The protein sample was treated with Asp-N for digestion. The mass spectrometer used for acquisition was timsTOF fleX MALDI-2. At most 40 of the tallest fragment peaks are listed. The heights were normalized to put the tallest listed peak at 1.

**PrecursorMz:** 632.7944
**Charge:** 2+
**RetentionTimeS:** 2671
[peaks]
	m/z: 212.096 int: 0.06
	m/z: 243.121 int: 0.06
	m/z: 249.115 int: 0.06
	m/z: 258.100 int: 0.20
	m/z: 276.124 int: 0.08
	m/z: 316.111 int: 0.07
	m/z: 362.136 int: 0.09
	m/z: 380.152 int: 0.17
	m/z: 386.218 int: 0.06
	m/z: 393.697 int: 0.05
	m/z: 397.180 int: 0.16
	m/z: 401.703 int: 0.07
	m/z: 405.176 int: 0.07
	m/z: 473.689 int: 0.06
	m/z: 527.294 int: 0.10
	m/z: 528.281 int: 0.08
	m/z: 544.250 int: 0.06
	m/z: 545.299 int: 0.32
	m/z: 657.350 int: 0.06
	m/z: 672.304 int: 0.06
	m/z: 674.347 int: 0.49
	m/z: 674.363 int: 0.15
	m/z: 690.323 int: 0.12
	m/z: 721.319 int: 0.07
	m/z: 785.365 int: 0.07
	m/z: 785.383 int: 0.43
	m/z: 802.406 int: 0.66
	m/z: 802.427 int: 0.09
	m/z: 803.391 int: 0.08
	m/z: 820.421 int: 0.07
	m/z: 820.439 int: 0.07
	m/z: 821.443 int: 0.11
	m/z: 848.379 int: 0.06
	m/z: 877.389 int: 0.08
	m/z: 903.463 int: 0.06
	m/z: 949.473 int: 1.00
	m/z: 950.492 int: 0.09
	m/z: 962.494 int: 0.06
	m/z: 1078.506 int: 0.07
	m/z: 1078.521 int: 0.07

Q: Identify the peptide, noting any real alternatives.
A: DAEFQERLQE (confidence 0.99)

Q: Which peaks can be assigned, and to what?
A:
  276.124 y2
  316.111 b3
  401.703 y6 2+
  405.176 EFQ internal
  527.294 y4-H2O
  528.281 y4-NH3
  545.299 y4
  674.347 y5
  785.383 y6-NH3
  802.406 y6
  949.473 y7
  1078.521 y8

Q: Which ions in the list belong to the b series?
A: b3.

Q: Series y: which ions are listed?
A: y2, y4, y5, y6, y7 and y8.

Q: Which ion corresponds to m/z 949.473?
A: The m/z 949.473 peak is y7, meaning the last 7 residues (FQERLQE), charge 1+.